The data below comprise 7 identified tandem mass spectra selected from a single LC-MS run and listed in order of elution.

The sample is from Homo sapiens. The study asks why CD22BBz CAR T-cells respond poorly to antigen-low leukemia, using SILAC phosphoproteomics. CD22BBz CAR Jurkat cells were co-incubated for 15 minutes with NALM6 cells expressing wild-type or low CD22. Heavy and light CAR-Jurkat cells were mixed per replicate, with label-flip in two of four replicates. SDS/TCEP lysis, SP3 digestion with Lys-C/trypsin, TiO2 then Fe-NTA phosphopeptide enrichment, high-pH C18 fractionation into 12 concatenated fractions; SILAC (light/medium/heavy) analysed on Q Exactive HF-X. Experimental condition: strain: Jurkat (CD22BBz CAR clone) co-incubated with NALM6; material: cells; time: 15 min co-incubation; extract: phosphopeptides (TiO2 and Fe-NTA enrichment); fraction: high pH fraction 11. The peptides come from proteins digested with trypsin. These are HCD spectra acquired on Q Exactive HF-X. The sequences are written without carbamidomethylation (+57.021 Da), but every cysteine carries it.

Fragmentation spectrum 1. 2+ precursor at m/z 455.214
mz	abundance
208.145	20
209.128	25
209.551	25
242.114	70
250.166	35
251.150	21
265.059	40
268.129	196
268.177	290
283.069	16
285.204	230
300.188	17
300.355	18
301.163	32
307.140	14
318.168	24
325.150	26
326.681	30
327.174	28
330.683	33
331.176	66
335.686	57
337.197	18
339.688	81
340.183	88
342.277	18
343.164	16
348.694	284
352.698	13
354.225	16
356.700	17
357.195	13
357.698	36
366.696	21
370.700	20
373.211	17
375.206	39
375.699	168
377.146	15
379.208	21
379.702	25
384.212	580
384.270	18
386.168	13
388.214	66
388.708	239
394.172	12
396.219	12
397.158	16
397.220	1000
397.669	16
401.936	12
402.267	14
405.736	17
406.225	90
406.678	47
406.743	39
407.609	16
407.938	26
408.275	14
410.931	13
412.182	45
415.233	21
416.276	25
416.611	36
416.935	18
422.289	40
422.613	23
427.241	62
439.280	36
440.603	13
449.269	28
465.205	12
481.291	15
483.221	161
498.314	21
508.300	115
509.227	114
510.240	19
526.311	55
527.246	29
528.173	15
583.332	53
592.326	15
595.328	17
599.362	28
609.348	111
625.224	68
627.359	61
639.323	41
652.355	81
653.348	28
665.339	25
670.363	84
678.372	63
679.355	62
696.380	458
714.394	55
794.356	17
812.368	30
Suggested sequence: KRPGSTS[Phospho]P, 99%
Modifications: phosphorylation on S7; Theoretical neutral mass: 908.4117 Da; Residues whose order the peaks leave open: K1-R2
Peaks accounted for: y2 283.069 | y5 528.173 | y6 625.224 | b2 285.204 | b4 439.280 | b5 526.311 | b6 627.359 | b7 794.356 | y2-H2O 265.059 | y6-H3PO4 527.246 | b2-NH3 268.177 | b5-H2O 508.300 | b6-H2O 609.348 | b7-H3PO4 696.380 | b7-H3PO4 2+ 348.694 | a5 498.314 | a6 599.362 | precursor-H3PO4 2+ 406.225 | internal PGS 242.114 | internal PGST 343.164

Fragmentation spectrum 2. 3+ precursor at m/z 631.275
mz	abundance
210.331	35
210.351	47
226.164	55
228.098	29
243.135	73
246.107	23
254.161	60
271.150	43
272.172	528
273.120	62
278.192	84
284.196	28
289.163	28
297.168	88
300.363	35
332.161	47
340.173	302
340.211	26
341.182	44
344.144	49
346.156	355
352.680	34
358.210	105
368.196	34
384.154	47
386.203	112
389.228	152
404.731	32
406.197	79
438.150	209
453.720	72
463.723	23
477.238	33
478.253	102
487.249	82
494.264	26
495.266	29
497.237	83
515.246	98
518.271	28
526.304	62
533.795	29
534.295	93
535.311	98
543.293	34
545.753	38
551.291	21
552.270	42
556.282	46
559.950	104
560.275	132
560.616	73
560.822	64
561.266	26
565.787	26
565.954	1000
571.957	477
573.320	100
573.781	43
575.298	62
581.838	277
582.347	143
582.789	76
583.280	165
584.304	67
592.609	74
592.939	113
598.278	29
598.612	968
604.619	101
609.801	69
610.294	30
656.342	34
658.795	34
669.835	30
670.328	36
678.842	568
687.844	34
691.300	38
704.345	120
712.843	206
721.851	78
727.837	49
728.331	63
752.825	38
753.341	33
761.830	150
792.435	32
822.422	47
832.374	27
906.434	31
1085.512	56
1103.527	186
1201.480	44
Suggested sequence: GGRS[Phospho]PRPGSSAPEHS[Phospho]PR, 90%
Modifications: phosphorylation on S4 and phosphorylation on S15; Theoretical neutral mass: 1890.7887 Da; Residues whose order the peaks leave open: G1-R3, P5-R6, P7-A11, P12-E13, H14-S15, P16-R17
Peaks accounted for: y2 272.172 | y11 1201.480 | y13 2+ 727.837 | b3 271.150 | b4 438.150 | b6 691.300 | b6 2+ 346.156 | b11 2+ 545.753 | b13 2+ 658.795 | y2-H2O 254.161 | y4-H3PO4 478.253 | y6-H3PO4 704.345 | y6-H3PO4 2+ 352.680 | y11-H3PO4 1103.527 | y11-H3PO4 2+ 552.270 | y13-H3PO4 2+ 678.842 | b4-H3PO4 340.173 | b6-H3PO4 2+ 297.168 | b13-H3PO4 2+ 609.801 | b15-H3PO4 2+ 761.830 | precursor-H3PO4 3+ 598.612 | internal SSA-H2O 228.098 | internal SSA 246.107 | internal PRPGS 495.266 | internal PGSSAP 497.237

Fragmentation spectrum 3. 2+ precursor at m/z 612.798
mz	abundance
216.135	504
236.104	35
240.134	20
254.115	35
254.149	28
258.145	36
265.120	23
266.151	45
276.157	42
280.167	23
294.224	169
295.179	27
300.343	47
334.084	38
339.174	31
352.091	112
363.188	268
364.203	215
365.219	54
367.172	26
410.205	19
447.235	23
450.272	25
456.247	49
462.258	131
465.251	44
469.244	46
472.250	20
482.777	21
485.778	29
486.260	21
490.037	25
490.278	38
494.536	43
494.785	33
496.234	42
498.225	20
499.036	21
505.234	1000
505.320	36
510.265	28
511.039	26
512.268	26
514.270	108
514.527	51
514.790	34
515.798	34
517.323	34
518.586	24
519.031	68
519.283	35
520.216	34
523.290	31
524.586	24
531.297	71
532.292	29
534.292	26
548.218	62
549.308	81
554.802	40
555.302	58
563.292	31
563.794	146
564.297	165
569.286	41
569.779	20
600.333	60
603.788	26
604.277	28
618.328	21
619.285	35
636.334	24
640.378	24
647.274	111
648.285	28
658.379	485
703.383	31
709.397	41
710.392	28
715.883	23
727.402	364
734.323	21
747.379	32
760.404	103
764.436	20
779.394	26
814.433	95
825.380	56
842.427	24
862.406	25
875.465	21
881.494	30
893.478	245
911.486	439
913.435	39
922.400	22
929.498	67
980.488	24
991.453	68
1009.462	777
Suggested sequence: SKPSS[Phospho]PVVSEK, 99%
Modifications: phosphorylation on S5; Theoretical neutral mass: 1223.5799 Da; Residues whose order the peaks leave open: P3-S4, P6-V7, E10-K11
Peaks accounted for: y2 276.157 | y3 363.188 | y4 462.258 | y6 658.379 | y7 825.380 | y9 1009.462 | y9 2+ 505.234 | y10 2+ 569.286 | b2 216.135 | b8 862.406 | y2-H2O 258.145 | y7-H3PO4 727.402 | y7-H3PO4 2+ 364.203 | y8-H3PO4 814.433 | y9-H3PO4 911.486 | y9-H2O 991.453 | y9-H3PO4 2+ 456.247 | y9-H2O 2+ 496.234 | b3-H2O 295.179 | b5-H3PO4 469.244 | b8-H3PO4 764.436 | precursor-H2O 2+ 603.788 | internal PSS[Phospho] 352.091

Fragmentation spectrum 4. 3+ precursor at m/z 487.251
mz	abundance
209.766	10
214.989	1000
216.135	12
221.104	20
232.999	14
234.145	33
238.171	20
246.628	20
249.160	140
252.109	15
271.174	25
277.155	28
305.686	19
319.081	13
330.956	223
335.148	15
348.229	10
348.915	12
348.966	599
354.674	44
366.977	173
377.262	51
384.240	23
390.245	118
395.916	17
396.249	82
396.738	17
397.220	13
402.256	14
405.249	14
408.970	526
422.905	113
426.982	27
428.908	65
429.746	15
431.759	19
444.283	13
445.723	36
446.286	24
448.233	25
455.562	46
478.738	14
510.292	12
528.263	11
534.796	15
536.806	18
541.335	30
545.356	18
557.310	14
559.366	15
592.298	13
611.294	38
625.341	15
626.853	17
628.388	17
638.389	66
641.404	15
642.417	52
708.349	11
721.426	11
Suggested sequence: LYINHT[Phospho]PPPLSK, 90%
Modifications: phosphorylation on T6; Theoretical neutral mass: 1458.7272 Da; Residues whose order the peaks leave open: L1-Y2, I3-N4, H5-T6, P9-L10, S11-K12
Peaks accounted for: y2 234.145 | y4 444.283 | y5 541.335 | y5 2+ 271.174 | y6 638.389 | y8 2+ 478.738 | y10 2+ 592.298 | b2 277.155 | y2-H2O 216.135 | y7-H3PO4 721.426 | y8-H3PO4 2+ 429.746 | a2 249.160

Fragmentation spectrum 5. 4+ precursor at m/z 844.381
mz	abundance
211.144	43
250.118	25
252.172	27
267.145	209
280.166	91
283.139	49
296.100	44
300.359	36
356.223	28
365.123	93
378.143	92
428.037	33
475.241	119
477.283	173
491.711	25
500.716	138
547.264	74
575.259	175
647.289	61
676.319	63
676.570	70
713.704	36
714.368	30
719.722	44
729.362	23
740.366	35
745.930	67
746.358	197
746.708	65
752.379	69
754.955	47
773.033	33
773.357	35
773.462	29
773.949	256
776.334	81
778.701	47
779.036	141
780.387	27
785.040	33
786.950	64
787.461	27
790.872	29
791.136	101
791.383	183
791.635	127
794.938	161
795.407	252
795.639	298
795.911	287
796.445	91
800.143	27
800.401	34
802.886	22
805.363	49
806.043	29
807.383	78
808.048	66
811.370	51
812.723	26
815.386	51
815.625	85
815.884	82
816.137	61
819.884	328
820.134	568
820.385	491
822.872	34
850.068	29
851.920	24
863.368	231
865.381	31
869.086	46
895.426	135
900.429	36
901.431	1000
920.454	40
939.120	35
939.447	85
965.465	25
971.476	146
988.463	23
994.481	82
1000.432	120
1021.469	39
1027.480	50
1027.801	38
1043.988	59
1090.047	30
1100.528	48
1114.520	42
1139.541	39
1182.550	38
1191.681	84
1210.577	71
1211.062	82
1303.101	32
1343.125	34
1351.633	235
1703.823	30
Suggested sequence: S[Phospho]KS[Phospho]PIPGQGYLGTERPSSVSSVHSEGDYHR, 99%
Modifications: phosphorylation on S1 and phosphorylation on S3; Theoretical neutral mass: 3373.4766 Da; Residues whose order the peaks leave open: S1-K2, G9-Y10, G12-E14, R15-V22, G26-D27, Y28-R30
Peaks accounted for: y3 475.241 | y5 647.289 | y6 776.334 | y7 863.368 | y8 1000.432 | y8 2+ 500.716 | y16 2+ 900.429 | y19 2+ 1043.988 | y20 2+ 1100.528 | y22 2+ 1210.577 | y22 3+ 807.383 | y23 3+ 850.068 | y24 2+ 1303.101 | y24 3+ 869.086 | y25 2+ 1351.633 | y25 3+ 901.431 | y26 3+ 939.120 | y27 3+ 971.476 | b2 296.100 | y8-H2O 2+ 491.711 | y25-NH3 2+ 1343.125 | b3-H3PO4 365.123 | b5-H3PO4 575.259 | precursor-H3PO4 4+ 819.884 | internal PGQ 283.139 | internal S[Phospho]PI 378.143 | precursor-H3PO4 4+ isotope 820.134 | precursor-H3PO4 4+ 2nd isotope 820.385 | y26 3+ isotope 939.447

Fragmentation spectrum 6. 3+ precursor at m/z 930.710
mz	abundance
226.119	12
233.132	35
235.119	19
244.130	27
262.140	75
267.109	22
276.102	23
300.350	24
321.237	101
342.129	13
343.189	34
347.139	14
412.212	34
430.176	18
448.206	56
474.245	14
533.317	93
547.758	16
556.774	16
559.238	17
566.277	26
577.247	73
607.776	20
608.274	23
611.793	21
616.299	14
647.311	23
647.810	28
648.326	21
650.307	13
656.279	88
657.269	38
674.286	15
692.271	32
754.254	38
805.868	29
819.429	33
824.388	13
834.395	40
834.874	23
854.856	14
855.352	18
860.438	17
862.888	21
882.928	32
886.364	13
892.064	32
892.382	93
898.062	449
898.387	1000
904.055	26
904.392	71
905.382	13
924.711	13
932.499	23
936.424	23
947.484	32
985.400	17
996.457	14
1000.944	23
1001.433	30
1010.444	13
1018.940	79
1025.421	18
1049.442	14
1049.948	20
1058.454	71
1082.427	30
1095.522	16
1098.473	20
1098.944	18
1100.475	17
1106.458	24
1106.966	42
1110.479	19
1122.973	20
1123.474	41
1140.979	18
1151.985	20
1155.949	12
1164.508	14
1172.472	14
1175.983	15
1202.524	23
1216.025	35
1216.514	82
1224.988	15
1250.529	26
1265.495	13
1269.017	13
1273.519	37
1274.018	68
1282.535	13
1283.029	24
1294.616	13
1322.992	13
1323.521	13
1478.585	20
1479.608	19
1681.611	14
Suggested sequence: RWS[Phospho]EDCRLEGGGGPAGGFEDEGEDK, 99%
Modifications: phosphorylation on S3; Theoretical neutral mass: 2789.1025 Da; Residues whose order the peaks leave open: R1-W2, E4-D5, C6-E9, P14-A15, G17-F18, G22-E23, D24-K25
Peaks accounted for: y2 262.140 | y4 448.206 | y5 577.247 | y6 692.271 | y9 1025.421 | y10 1082.427 | y12 1250.529 | y16 1478.585 | y20 2+ 1018.940 | y22 2+ 1140.979 | b2 343.189 | b5 754.254 | b15 2+ 854.856 | b18 2+ 985.400 | y2-H2O 244.130 | y5-H2O 559.238 | b3-H3PO4 412.212 | b5-H3PO4 656.279 | b9-H3PO4 2+ 607.776 | b15-H3PO4 2+ 805.868 | b17-H3PO4 2+ 862.888 | b18-H3PO4 2+ 936.424 | b19-H3PO4 2+ 1000.944 | b20-H3PO4 2+ 1058.454 | b20-NH3 2+ 1098.944 | b21-H3PO4 2+ 1122.973 | b23-H3PO4 2+ 1216.025 | b24-H3PO4 2+ 1273.519 | precursor-H3PO4 3+ 898.062 | precursor-H2O 3+ 924.711 | internal GPA 226.119 | b9-H3PO4 2+ isotope 608.274 | b15 2+ isotope 855.352 | b21-H3PO4 2+ isotope 1123.474 | b24-H3PO4 2+ isotope 1274.018

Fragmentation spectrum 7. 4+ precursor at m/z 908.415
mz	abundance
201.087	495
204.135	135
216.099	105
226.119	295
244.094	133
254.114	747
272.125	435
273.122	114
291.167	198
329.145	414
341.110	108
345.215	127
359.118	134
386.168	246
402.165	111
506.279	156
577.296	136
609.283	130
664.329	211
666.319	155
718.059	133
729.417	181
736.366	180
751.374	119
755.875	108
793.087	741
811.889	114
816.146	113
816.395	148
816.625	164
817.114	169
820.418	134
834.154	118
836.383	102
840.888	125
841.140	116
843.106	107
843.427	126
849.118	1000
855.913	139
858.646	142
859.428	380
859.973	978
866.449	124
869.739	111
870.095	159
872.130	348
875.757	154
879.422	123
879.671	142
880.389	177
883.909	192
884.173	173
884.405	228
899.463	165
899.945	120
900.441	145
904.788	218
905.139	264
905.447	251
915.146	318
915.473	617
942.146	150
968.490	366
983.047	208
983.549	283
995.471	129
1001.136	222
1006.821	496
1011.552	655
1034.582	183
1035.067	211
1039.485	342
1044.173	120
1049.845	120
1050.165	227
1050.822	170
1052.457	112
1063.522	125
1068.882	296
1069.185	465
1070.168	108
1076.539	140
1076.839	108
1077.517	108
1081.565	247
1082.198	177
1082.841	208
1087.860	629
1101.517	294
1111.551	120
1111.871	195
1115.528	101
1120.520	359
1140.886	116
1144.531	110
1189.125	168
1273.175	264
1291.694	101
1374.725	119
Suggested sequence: [Acetyl]-ASAGGEDCES[Phospho]PAPEADRPHQRPFLIGVSGGTASGK, 90%
Modifications: acetylation on the N-terminus and phosphorylation on S10; Theoretical neutral mass: 3629.6206 Da; Residues whose order the peaks leave open: A1-S2, C8-E9, P11-A12, P13-D16, R17-I25, G26-V27, G29-A32, G34-K35
Peaks accounted for: y2 204.135 | y3 291.167 | y7 577.296 | y8 664.329 | y10 820.418 | y19 2+ 983.047 | y23 2+ 1189.125 | y23 3+ 793.087 | y25 2+ 1273.175 | y25 3+ 849.118 | y26 3+ 904.788 | y28 3+ 1001.136 | y29 3+ 1039.485 | y32 3+ 1120.520 | b2 201.087 | b3 272.125 | b4 329.145 | b5 386.168 | b3-H2O 254.114 | internal SAG 216.099 | internal GGE 244.094 | internal SAGG 273.122 | internal GGED 359.118 | internal PEADRP 666.319 | y19 2+ isotope 983.549